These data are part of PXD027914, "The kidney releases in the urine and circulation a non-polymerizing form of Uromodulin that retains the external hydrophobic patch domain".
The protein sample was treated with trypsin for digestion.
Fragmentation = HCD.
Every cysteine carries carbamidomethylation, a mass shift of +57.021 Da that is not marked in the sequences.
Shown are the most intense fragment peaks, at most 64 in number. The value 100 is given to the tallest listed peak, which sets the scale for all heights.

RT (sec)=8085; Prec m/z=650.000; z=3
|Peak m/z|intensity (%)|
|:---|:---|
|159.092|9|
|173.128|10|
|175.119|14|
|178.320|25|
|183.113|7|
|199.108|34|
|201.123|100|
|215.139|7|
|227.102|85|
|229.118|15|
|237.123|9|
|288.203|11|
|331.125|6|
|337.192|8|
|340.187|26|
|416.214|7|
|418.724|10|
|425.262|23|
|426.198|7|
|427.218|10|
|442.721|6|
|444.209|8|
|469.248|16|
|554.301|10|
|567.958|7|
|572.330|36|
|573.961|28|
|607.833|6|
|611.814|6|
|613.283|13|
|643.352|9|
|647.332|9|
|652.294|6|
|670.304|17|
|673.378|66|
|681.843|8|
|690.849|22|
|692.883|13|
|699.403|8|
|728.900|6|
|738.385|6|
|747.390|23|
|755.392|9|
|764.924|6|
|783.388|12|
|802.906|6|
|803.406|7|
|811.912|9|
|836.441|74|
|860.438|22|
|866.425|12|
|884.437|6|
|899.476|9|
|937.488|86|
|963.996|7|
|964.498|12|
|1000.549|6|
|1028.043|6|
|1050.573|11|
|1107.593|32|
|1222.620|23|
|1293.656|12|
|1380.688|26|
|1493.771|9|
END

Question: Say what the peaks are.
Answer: 175.119 [y(1)]; 288.203 [y(2)]; 425.262 [y(3)]; 572.330 [y(4)]; 673.378 [y(5)]; 337.192 [y(5)^2]; 836.441 [y(6)]; 418.724 [y(6)^2]; 937.488 [y(7)]; 469.248 [y(7)^2]; 1050.573 [y(8)]; 1107.593 [y(9)]; 554.301 [y(9)^2]; 1222.620 [y(10)]; 611.814 [y(10)^2]; 1293.656 [y(11)]; 647.332 [y(11)^2]; 1380.688 [y(12)]; 690.849 [y(12)^2]; 1493.771 [y(13)]; 747.390 [y(13)^2]; 811.912 [y(14)^2]; 860.438 [y(15)^2]; 573.961 [y(15)^3]; 229.118 [b(2)]; 681.843 [y(12)-H2O^2]; 738.385 [y(13)-H2O^2]; 802.906 [y(14)-H2O^2]; 803.406 [y(14)-NH3^2]; 201.123 [a(2)]; 199.108 [int(PE-CO)]; 215.139 [int(LT)]; 227.102 [int(PE)]; 331.125 [int(SADG)]; 340.187 [int(LPE)]; 427.218 [int(PEIS)]; 613.283 [int(PEISAD)]

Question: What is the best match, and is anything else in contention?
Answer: DLPEISADGLTYTFHLR
ID confidence: 0.99
Competing matches: nothing close